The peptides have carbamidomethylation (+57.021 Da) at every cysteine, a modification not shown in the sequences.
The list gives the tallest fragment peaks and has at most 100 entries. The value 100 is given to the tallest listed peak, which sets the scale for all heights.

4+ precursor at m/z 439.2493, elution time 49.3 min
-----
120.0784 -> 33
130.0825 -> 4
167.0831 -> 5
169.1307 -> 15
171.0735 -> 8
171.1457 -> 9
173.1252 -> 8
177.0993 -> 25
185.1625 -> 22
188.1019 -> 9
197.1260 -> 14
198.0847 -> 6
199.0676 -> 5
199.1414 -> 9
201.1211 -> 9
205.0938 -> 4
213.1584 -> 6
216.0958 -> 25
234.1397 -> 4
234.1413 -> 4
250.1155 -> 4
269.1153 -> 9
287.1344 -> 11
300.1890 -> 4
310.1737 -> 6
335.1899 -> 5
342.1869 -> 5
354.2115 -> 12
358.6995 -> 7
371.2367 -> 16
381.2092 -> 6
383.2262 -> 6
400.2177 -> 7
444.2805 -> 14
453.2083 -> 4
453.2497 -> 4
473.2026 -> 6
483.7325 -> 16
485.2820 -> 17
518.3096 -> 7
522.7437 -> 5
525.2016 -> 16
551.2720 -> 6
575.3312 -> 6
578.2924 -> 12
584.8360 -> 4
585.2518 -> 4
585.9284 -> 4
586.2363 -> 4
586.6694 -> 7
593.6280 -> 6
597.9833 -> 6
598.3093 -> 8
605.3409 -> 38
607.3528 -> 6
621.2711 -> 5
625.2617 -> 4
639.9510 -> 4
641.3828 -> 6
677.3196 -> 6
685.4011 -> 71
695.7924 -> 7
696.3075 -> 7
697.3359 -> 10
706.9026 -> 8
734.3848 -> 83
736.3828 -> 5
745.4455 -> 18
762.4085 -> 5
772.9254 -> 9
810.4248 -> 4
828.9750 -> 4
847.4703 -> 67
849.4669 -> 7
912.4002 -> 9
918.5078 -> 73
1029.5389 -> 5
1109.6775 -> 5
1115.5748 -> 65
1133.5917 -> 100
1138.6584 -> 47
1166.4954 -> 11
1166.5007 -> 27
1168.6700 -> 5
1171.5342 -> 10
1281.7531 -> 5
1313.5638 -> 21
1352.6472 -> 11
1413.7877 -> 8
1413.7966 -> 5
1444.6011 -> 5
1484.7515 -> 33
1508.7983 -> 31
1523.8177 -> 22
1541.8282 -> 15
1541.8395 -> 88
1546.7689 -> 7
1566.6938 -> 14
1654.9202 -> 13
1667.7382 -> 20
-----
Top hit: VIEMLTGHKPVLTTSK
Probability: 0.90
Intensity explained: 14%; Backbone bonds with an ion: 8 of 15; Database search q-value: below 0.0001; Observed mass: 1752.968 Da; Order not fixed by the main ion series: T6-K9, P10-T13, S15-K16
Peaks accounted for:
185.1625: a2
213.1584: b2
234.1413: y2
335.1899: y3
584.8360: y11++
641.3828: y12++
706.9026: y13++
745.4455: y7
762.4085: y14-H2O++
1168.6700: y11
1281.7531: y12
1523.8177: y14-H2O
1541.8395: y14
1654.9202: y15

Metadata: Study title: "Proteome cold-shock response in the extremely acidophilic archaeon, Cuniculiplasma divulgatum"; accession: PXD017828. The sample was prepared from Cuniculiplasma divulgatum. Cells bead-beaten in ammonium bicarbonate with protease inhibitors; RapiGest denaturation, DTT/iodoacetamide, overnight trypsin digestion; glycophosphorylase B standard spiked; nanoACQUITY UPLC with SYNAPT G2-Si label-free quantification. Sample details: strain: S5 (JCM 30642T); material: cells; medium: modified DSMZ medium 88. Digestion protease: trypsin.